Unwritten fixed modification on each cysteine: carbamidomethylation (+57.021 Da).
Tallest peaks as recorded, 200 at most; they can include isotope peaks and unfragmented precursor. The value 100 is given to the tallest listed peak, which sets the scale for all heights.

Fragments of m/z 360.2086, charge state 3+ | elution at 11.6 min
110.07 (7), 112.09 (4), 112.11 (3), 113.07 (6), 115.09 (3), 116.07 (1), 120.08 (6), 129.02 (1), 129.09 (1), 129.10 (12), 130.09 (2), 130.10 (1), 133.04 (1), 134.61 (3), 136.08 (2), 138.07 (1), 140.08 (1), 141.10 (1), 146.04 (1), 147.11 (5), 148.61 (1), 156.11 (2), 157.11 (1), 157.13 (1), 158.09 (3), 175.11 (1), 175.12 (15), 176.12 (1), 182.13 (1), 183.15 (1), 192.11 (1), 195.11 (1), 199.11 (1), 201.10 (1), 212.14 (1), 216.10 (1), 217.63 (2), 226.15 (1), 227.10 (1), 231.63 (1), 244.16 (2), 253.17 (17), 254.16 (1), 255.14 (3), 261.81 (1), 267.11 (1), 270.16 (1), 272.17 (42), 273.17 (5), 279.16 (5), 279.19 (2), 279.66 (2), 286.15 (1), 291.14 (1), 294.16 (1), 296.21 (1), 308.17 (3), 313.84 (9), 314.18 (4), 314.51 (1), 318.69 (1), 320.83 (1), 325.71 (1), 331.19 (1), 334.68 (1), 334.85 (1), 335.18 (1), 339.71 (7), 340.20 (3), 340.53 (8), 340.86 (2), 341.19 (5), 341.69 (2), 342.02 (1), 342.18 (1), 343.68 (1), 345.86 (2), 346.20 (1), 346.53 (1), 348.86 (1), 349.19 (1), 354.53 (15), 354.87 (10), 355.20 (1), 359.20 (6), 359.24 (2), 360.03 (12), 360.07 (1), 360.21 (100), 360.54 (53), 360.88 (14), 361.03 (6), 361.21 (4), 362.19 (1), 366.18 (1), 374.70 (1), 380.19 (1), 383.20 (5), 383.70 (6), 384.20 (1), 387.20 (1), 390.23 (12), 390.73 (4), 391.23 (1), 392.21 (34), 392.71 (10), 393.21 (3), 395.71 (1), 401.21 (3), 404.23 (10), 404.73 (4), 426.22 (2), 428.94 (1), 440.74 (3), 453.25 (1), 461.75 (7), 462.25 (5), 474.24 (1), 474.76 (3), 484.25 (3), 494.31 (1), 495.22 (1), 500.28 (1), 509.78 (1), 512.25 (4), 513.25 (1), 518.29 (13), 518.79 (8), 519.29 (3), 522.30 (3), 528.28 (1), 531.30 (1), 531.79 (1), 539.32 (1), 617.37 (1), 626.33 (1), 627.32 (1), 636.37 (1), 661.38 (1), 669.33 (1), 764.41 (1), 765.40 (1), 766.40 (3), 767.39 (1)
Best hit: [+26.0157]-LRPEREPR
How sure: high
PTMs: an acetaldehyde adduct on the N-terminus | Matched intensity: 62% | Bonds covered: 7 of 7 | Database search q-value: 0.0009 | Protein match: Transcription intermediary factor 1-beta (TRIM28, Q13263) | Organism: Homo sapiens | Neutral mass: 1077.604 Da
Peak annotations:
175.12,y1 +R
272.17,y2 +P
401.21,y3 +E
343.68,y5++ +ER
392.21,y6++ +P
261.81,y6+++
313.84,y7+++ +R
296.21,b2 +[+26.0157]-LR
148.61,b2++
522.30,b4 +PE
339.71,b5++ +R
404.23,b6++ +E
157.11,y1-H2O
158.09,y1-NH3
255.14,y2-NH3
383.20,y3-H2O
192.11,y3-H2O++
270.16,y4-H2O++
669.33,y5-NH3
334.68,y5-H2O++
383.70,y6-NH3++
661.38,b5-NH3
331.19,b5-NH3++
395.71,b6-NH3++
112.11,a1
494.31,a4
354.53,precursor-NH3+++
360.21,precursor+++
199.11,int(PE-CO)
227.10,int(PE)
286.15,int(ER)
512.25,int(PERE)
112.09,R-NH3 immonium
176.12,y1 M+1
273.17,y2 M+1
314.18,y7+++ M+1
314.51,y7+++ M+2
335.18,y5-H2O++ M+1
354.87,precursor-NH3+++ M+1
355.20,precursor-NH3+++ M+2
360.54,precursor+++ M+1
360.88,precursor+++ M+2
361.21,precursor+++ M+3
384.20,y6-NH3++ M+1
392.71,y6++ M+1
393.21,y6++ M+2
404.73,b6++ M+1
513.25,int(PERE) M+1

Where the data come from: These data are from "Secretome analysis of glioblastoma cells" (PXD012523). The biological material was derived from Homo sapiens. Experimental condition: strain: LN308 glioblastoma cell line; material: conditioned medium (secretome); medium: serum-free DMEM; extract: ethanol-precipitated proteins, tryptic digest. Cleaved with trypsin. Setup: Q Exactive, HCD.